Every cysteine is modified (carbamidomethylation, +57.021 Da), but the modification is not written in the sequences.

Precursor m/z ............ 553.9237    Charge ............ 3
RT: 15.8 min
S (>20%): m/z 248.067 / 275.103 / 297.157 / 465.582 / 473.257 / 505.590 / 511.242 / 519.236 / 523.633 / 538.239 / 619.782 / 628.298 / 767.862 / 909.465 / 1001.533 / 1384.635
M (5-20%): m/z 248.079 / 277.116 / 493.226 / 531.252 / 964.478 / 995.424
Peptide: GAFEYQGQKCSAASR
Probability: 60%
Measured neutral mass: 1658.749 Da
Peak assignments:
* 964.478 = y9
* 628.298 = y11²⁺
* 1384.635 = y12
* 619.782 = y11-NH3²⁺

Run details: The sample was sourced from Flavobacterium johnsoniae. The sample: medium: CYE medium. The peptides come from proteins digested with trypsin. The mass spectrometer was timsTOF Pro.